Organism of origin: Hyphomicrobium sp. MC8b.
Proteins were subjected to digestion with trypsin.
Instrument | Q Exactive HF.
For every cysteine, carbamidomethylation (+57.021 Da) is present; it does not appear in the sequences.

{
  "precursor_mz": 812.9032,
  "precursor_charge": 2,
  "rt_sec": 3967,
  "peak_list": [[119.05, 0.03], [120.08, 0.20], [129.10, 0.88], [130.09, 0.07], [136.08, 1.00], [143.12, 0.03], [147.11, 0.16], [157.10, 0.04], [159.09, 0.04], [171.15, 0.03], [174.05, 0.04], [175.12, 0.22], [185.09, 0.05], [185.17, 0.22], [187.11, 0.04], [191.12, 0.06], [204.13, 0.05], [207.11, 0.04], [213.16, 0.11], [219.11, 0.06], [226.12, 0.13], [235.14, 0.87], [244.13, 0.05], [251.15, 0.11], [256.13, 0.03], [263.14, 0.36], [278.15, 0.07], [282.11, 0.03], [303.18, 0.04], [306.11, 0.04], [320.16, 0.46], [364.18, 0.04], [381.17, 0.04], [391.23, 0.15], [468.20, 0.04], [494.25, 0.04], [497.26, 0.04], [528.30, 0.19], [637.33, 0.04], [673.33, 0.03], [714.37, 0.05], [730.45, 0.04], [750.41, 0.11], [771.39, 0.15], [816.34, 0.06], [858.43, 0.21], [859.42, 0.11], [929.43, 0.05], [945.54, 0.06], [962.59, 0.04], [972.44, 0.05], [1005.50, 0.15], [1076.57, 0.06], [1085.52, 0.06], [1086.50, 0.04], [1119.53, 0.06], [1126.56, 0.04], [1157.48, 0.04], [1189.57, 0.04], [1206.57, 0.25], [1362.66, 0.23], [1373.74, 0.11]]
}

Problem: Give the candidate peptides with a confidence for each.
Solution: YVGVSNFSGWHLMK
Est. probability: 0.99
Lower-ranked matches: n/a

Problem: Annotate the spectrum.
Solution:
136.08: imm Y
129.10: y1-H2O
235.14: a2
320.16: b3
263.14: b2
1206.57: y10
1362.66: y12
858.43: y7
120.08: imm F
528.30: y4
147.11: y1
771.39: y6
391.23: y3
1005.50: y8
226.12: GVS-H2O internal
251.15: HL internal
130.09: y1-NH3
278.15: y2
1119.53: y9
714.37: y5
244.13: GVS internal
157.10: VG internal
1189.57: y10-NH3
381.17: GWH internal
187.11: VS internal
159.09: imm W
494.25: y8-H2O^2
673.33: y12-NH3^2

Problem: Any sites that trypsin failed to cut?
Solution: No missed sites.